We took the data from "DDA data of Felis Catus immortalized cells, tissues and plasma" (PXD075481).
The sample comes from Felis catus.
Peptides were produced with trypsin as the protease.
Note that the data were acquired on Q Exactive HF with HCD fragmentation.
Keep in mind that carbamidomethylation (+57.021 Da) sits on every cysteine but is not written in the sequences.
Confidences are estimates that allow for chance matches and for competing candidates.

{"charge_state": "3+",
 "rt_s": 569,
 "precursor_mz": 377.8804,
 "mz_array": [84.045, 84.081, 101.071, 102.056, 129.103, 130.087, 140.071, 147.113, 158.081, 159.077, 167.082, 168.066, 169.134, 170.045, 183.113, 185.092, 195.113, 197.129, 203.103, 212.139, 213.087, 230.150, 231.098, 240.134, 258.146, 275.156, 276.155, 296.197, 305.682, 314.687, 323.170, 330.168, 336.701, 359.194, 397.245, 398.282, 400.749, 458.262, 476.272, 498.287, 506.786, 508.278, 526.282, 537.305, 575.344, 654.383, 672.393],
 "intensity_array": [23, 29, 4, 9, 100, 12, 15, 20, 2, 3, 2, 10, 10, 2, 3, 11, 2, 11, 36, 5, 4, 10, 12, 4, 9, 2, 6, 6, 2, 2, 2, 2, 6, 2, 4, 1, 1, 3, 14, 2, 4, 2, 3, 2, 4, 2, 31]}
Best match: TETKPVVTEK
Confidence in the match: high, 99%
Modified residues: none
Theoretical neutral mass: 1130.6183 Da
Bonds covered: 7 of 9
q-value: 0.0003
Protein's organism: Felis catus
Neutral mass: 1130.619 Da
Order not fixed by the main ion series: T1-E2, V7-T8
Assigned peaks:
| m/z | ion |
|---|---|
| 84.045 | immonium E-H2O |
| 84.081 | immonium K-NH3 |
| 102.056 | immonium E |
| 129.103 | y1-H2O+ |
| 130.087 | y1-NH3+ |
| 147.113 | y1+ |
| 203.103 | a2+ |
| 213.087 | b2-H2O+ |
| 231.098 | b2+ |
| 258.146 | y2-H2O+ |
| 276.155 | y2+ |
| 296.197 | PVV internal |
| 330.168 | VTE internal |
| 336.701 | y6++ |
| 359.194 | y3-H2O+ |
| 397.245 | PVVT internal |
| 400.749 | y7++ |
| 458.262 | y4-H2O+ |
| 476.272 | y4+ |
| 506.786 | y9-H2O++ |
| 575.344 | y5+ |
| 654.383 | y6-H2O+ |
| 672.393 | y6+ |